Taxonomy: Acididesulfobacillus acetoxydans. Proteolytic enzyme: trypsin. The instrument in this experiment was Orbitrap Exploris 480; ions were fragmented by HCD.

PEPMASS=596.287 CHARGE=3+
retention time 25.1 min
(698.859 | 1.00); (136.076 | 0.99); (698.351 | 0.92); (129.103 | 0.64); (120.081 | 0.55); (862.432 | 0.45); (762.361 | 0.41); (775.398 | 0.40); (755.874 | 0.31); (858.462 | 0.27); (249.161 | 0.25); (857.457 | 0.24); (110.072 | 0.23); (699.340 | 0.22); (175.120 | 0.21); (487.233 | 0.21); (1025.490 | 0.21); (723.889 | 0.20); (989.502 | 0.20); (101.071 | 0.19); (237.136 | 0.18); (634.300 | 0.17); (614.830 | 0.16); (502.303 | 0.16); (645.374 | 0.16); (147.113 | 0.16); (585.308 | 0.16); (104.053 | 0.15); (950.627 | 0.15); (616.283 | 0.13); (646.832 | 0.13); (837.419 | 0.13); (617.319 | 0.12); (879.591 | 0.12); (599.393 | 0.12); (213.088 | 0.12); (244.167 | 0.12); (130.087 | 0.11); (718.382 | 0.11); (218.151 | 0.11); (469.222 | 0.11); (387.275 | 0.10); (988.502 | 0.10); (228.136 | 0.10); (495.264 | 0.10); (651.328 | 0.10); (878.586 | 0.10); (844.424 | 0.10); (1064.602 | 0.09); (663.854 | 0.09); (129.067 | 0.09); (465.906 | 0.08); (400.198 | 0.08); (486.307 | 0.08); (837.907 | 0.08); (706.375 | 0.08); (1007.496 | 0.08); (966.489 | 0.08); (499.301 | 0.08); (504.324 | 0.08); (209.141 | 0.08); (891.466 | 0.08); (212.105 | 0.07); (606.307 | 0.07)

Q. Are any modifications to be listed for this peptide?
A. No reportable modification.

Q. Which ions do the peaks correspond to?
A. Q immonium at 101.071, H immonium at 110.072, F immonium at 120.081, Y immonium at 136.076, y1 at 175.120, a2 at 209.141, b2 at 237.136, y3 at 387.275, b3 at 400.198, b4-H2O at 469.222, b4 at 487.233, y4 at 502.303, a5 at 606.307, b5-H2O at 616.283, y5 at 617.319, b5 at 634.300, y6 at 718.382, b6 at 762.361, y7 at 775.398, y8-H2O at 844.424, y8 at 862.432, y9-H2O at 1007.496, y9 at 1025.490

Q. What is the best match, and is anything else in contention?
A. HVYSFQYSGTDDLVR (0.99)
Probably co-isolated: IREVFPDMVVLKNPK (3+, m/z 595.68): y1 at 147.113, y2 at 244.167, y4 at 486.307, y5 at 599.393, b5 at 645.374, b7 at 857.457, b8 at 988.502